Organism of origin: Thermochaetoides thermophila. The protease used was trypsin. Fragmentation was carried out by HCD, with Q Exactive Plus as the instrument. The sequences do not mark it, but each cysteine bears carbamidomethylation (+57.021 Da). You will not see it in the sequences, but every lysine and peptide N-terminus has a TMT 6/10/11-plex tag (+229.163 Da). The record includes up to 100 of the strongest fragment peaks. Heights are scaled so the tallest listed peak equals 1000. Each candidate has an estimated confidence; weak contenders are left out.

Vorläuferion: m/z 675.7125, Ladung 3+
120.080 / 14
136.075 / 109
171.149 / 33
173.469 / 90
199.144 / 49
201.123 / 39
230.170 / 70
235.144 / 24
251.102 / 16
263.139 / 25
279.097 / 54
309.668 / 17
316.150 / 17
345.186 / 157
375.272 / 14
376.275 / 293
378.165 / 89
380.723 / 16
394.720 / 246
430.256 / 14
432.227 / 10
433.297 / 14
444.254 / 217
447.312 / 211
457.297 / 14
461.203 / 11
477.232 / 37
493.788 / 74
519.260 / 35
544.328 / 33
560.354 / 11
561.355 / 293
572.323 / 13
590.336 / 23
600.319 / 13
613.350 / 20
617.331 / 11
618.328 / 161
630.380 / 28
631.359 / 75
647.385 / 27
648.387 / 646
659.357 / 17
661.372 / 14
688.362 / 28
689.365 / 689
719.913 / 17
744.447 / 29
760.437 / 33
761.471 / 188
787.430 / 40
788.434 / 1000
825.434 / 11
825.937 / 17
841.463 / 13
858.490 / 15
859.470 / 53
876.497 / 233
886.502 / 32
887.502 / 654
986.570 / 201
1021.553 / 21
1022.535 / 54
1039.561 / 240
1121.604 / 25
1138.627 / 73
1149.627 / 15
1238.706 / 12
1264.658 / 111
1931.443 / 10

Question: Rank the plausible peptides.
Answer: DSSVAVVVYDISNAK (confidence 99%)

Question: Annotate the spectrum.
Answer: 376.275 [y1]; 447.312 [y2]; 561.355 [y3]; 648.387 [y4]; 761.471 [y5]; 876.497 [y6]; 1039.561 [y7]; 1138.627 [y8]; 432.227 [b2]; 519.260 [b3]; 618.328 [b4]; 689.365 [b5]; 788.434 [b6]; 887.502 [b7]; 986.570 [b8]; 1149.627 [b9]; 1264.658 [b10]; 544.328 [y3-NH3]; 630.380 [y4-H2O]; 631.359 [y4-NH3]; 744.447 [y5-NH3]; 858.490 [y6-H2O]; 859.470 [y6-NH3]; 1021.553 [y7-H2O]; 1022.535 [y7-NH3]; 1121.604 [y8-NH3]; 600.319 [b4-H2O]; 590.336 [a4]; 661.372 [a5]; 760.437 [a6]; 171.149 [int. VV-CO]; 199.144 [int. VV]; 201.123 [int. IS]; 235.144 [int. VY-CO]; 251.102 [int. YD-CO]; 263.139 [int. VY]; 279.097 [int. YD]; 316.150 [int. DIS]; 378.165 [int. VYD]; 477.232 [int. VVYD]; 136.075 [imm(Y)]; 230.170 [tag ion]